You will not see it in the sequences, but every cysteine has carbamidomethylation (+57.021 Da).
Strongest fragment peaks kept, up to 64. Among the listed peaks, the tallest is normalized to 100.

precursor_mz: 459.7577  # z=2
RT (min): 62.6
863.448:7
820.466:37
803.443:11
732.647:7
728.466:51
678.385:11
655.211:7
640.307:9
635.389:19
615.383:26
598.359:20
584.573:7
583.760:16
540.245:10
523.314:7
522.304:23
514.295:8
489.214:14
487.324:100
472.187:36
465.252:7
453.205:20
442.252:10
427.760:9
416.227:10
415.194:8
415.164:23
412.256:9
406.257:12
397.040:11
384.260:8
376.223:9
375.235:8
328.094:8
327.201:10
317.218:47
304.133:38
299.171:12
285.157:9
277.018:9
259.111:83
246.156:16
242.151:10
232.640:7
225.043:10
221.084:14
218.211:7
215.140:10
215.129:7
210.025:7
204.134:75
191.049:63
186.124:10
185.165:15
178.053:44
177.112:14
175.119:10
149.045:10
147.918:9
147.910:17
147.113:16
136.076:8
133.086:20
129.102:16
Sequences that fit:
#1 [+43.0058]-M[+15.9949]IQGIIGK 90%
Elemental formula: C39H71N11O12S
Precursor error: +0.4 ppm
Cleavages seen: 7 of 7
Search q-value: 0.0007
Observed mass: 917.501 Da
Residues the ladder does not order: none
Ion assignments: y1 +K 147.113, y2 +G 204.134, y3 +I 317.218, y5 +GI 487.324, y6 +Q 615.383, y7 +I 728.466, b1 +[+43.0058]-M[+15.9949] 191.049, b2 +I 304.133, b4 +QG 489.214, y1-H2O 129.102, y2-H2O 186.124, y6-NH3 598.359, b3-NH3 415.164, b4-NH3 472.187, prec-CH4SO++ 427.760, IQ internal 242.151, IQG internal 299.171, IQGI internal 412.256

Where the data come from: The sample was taken from Dehalococcoides mccartyi CBDB1. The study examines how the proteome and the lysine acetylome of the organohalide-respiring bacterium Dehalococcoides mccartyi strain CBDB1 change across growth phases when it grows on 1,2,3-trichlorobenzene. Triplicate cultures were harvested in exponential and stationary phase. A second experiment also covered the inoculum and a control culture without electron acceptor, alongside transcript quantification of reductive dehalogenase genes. Recorded for this sample: strain: CBDB1; material: cells; medium: carbonate-buffered synthetic medium with acetate, hydrogen and 1,2,3-trichlorobenzene. Proteins were subjected to digestion with trypsin.